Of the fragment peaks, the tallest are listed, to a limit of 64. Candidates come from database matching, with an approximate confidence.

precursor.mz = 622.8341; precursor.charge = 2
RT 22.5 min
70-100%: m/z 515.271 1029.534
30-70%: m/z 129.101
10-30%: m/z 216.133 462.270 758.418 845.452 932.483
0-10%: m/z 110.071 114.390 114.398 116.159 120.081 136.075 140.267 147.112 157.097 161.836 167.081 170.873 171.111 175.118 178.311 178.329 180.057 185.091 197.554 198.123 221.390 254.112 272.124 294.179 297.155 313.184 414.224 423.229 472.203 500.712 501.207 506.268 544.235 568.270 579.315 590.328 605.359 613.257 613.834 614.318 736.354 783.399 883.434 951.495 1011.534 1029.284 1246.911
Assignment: SKPSSPAQPAFK [0.99]
PTMs: none
Molecular formula: C56H89N15O17
Theoretical neutral mass: 1243.6561 Da
Intensity explained: 87%
Observed mass: 1243.654 Da
Order not shown by the fragments: P6-A7, P9-A10
Fragment ions:
- imm F, 120.08
- y1-H2O, 129.10
- y1, 147.11
- int. PS-CO, 157.10
- int. PS-H2O, 167.08
- int. PS, 185.09
- b2-H2O, 198.12
- b2, 216.13
- int. PSS-H2O, 254.11
- int. PSS, 272.12
- y2, 294.18
- int. PAQ, 297.16
- b3, 313.18
- y8-H2O^2, 414.22
- y8^2, 423.23
- y4, 462.27
- y10-H2O^2, 506.27
- y10^2, 515.27
- int. PSSPAQ, 568.27
- y11^2, 579.32
- y5, 590.33
- p-H2O^2, 613.83
- p-NH3^2, 614.32
- y7, 758.42
- b8, 783.40
- y8, 845.45
- y9, 932.48
- b10, 951.50
- y10-H2O, 1011.53
- y10, 1029.53

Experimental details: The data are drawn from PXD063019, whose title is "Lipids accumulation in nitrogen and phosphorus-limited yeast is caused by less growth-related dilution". The study's record names Yarrowia lipolytica and Rhodotorula toruloides. Sample details: strain: IFO0880; material: cells; method: label-free data-dependent acquisition, Orbitrap Fusion Lumos. Proteins were digested with trypsin. The spectra were recorded with HCD fragmentation.